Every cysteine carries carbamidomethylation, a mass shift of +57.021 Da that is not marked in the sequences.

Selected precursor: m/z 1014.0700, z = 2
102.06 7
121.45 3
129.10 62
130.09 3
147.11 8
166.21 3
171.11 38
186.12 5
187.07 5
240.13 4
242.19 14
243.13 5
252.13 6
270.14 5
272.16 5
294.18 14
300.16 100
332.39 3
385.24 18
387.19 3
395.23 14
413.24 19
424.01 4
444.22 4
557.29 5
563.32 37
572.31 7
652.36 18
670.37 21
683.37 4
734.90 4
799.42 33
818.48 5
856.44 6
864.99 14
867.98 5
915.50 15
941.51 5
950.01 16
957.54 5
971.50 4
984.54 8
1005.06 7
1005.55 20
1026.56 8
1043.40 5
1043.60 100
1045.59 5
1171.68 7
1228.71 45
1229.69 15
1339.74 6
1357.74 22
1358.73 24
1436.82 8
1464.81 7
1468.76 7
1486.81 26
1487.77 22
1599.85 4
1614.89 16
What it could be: {"LGEIKEEGKPQRVPATFK": 0.99}
Calculated mass: 2026.1211 Da
Precursor mass error: +2.1 ppm
Intensity explained: 81%
Bond coverage: 15 of 17
Protein: 60S ribosomal protein L4-A (NCU03757, Q1K7B7)
Protein's organism: Neurospora crassa
Order not fixed by the main ion series: P10-Q11, P14-A15
Explained peaks:
| m/z | ion |
|---|---|
| 147.11 | y1 +K |
| 294.18 | y2 +F |
| 395.23 | y3 +T |
| 563.32 | y5 +PA |
| 818.48 | y7 +RV |
| 1043.60 | y9 +PQ |
| 1171.68 | y10 +K |
| 1228.71 | y11 +G |
| 1357.74 | y12 +E |
| 1486.81 | y13 +E |
| 1614.89 | y14 +K |
| 957.54 | y17 2+ +GEI |
| 171.11 | b2 +LG |
| 300.16 | b3 +E |
| 413.24 | b4 +I |
| 670.37 | b6 +KE |
| 799.42 | b7 +E |
| 856.44 | b8 +G |
| 984.54 | b9 +K |
| 683.37 | b12 2+ +PQR |
| 1464.81 | b13 +V |
| 129.10 | y1-H2O |
| 130.09 | y1-NH3 |
| 1026.56 | y9-NH3 |
| 1339.74 | y12-H2O |
| 734.90 | y13-H2O 2+ |
| 652.36 | b6-H2O |
| 272.16 | a3 |
| 385.24 | a4 |
| 1436.82 | a13 |
| 1005.06 | precursor-H2O 2+ |
| 1005.55 | precursor-NH3 2+ |
| 186.12 | internal GK |
| 187.07 | internal GE |
| 242.19 | internal IK |
| 243.13 | internal EI |
| 252.13 | internal PAT-H2O |
| 270.14 | internal PAT |
| 387.19 | internal KEE |
| 102.06 | immonium E |

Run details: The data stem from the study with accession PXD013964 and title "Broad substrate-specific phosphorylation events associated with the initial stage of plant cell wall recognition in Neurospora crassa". Origin (species): Neurospora crassa. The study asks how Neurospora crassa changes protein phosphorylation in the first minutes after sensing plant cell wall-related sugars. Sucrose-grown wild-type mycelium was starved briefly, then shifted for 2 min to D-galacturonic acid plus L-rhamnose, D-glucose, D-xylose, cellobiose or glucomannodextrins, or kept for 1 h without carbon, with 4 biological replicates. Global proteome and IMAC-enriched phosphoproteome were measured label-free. Conditions of this sample: strain: FGSC 2489; genotype: wild type; medium: Vogel's salts, pre-grown on 2% sucrose; treatment: D-xylose; dose: 2 mM; time: 2 minute. Cleaved with trypsin. The instrument used was Q Exactive.